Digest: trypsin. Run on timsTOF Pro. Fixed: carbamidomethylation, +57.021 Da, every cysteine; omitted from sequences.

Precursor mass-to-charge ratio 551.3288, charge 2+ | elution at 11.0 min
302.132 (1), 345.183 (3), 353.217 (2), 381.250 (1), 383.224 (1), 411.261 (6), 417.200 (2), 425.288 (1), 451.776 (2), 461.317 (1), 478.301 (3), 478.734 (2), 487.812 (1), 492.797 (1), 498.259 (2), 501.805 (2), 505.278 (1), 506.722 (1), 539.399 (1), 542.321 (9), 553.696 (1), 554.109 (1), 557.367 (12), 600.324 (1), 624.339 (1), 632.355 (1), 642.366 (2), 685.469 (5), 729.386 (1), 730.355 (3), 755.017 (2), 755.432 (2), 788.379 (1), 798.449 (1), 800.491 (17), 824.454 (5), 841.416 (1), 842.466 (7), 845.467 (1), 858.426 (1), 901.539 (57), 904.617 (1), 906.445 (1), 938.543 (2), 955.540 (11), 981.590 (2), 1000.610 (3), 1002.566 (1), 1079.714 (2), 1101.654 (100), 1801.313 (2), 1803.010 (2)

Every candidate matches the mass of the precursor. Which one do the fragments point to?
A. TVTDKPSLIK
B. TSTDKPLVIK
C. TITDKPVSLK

TVTDKPSLIK, candidate A. Matched fragment ions of the b and y series: 8 for A, 3 for B and 4 for C.

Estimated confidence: high, 99%
What each peak is: 557.367 y5, 685.469 y6, 800.491 y7, 901.539 y8, 1000.610 y9, 417.200 b4, 729.386 b7, 842.466 b8, 624.339 b6-H2O, 824.454 b8-H2O, 542.321 prec-H2O^2+, 1101.654 prec, 411.261 int. PSLI